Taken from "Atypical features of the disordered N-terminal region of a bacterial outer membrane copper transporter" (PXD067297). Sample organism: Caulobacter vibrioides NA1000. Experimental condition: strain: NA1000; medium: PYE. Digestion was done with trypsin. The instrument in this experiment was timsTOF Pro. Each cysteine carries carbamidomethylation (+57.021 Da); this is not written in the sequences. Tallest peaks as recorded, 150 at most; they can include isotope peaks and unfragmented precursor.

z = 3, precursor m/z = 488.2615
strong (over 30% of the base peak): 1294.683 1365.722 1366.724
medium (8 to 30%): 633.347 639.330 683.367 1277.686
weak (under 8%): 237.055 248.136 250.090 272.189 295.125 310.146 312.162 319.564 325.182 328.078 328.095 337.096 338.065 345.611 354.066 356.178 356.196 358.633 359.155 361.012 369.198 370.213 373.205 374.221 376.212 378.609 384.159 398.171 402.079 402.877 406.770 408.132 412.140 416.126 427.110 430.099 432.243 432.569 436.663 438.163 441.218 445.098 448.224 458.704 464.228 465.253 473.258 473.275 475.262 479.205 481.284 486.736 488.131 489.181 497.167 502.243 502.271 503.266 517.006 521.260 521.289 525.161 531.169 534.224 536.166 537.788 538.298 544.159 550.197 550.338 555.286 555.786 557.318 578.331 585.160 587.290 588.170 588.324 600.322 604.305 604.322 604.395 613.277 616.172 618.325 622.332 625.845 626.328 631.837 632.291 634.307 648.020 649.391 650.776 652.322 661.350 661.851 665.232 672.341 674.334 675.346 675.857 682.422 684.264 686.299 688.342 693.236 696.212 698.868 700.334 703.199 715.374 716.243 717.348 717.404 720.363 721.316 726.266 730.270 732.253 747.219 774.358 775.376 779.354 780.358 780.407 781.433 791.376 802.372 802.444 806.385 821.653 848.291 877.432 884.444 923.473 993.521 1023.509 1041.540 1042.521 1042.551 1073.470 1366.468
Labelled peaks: none made
Putative peptide: not identified